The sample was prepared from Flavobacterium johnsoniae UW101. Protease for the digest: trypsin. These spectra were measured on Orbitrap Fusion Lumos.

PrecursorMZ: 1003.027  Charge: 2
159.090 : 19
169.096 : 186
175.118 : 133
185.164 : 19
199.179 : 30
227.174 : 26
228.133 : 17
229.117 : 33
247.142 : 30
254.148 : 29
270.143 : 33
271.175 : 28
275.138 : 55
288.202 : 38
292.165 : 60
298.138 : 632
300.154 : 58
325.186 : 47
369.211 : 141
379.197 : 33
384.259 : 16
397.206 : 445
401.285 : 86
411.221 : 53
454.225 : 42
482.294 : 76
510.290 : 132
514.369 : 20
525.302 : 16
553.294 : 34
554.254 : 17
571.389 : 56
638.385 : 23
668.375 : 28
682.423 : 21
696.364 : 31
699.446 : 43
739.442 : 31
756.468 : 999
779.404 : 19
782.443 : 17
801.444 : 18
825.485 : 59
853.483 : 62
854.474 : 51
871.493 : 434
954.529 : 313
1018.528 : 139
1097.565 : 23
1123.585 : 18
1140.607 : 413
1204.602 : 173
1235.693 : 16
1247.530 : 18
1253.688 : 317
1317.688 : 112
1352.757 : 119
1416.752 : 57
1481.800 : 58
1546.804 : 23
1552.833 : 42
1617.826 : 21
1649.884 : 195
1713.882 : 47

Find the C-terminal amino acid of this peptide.
The residue is arginine (R).

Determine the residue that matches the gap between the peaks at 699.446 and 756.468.
The observed gap, 57.022, agrees with the residue mass of glycine (G), 57.021.

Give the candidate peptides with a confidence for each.
YKPAEVLWM[Oxidation]N[Deamidated]GQGILIR (almost certain, 98%)

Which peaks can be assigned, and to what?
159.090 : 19 imm(W)
169.096 : 186 int(PA)
175.118 : 133 y1
185.164 : 19 unassigned
199.179 : 30 int(IL-CO)
227.174 : 26 int(IL)
228.133 : 17 unassigned
229.117 : 33 int(EV)
247.142 : 30 unassigned
254.148 : 29 unassigned
270.143 : 33 unassigned
271.175 : 28 y2-NH3
275.138 : 55 b2-NH3
288.202 : 38 y2
292.165 : 60 b2
298.138 : 632 int(PAE)
300.154 : 58 int(AEV)
325.186 : 47 unassigned
369.211 : 141 unassigned
379.197 : 33 unassigned
384.259 : 16 y3-NH3
397.206 : 445 int(PAEV)
401.285 : 86 y3
411.221 : 53 unassigned
454.225 : 42 unassigned
482.294 : 76 unassigned
510.290 : 132 int(PAEVL)
514.369 : 20 y4
525.302 : 16 unassigned
553.294 : 34 unassigned
554.254 : 17 unassigned
571.389 : 56 y5
638.385 : 23 unassigned
668.375 : 28 unassigned
682.423 : 21 y6-NH3
696.364 : 31 int(PAEVLW)
699.446 : 43 y6
739.442 : 31 y7-NH3
756.468 : 999 y7
779.404 : 19 unassigned
782.443 : 17 unassigned
801.444 : 18 b7
825.485 : 59 unassigned
853.483 : 62 unassigned
854.474 : 51 y8-NH3
871.493 : 434 y8
954.529 : 313 y9-CH4SO
1018.528 : 139 y9
1097.565 : 23 unassigned
1123.585 : 18 unassigned
1140.607 : 413 y10-CH4SO
1204.602 : 173 y10
1235.693 : 16 unassigned
1247.530 : 18 unassigned
1253.688 : 317 y11-CH4SO
1317.688 : 112 y11
1352.757 : 119 y12-CH4SO
1416.752 : 57 y12
1481.800 : 58 y13-CH4SO
1546.804 : 23 unassigned
1552.833 : 42 y14-CH4SO
1617.826 : 21 unassigned
1649.884 : 195 y15-CH4SO
1713.882 : 47 y15

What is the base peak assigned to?
m/z 756.468 is labelled y7, which refers to the last 7 residues (GQGILIR), charge 1+.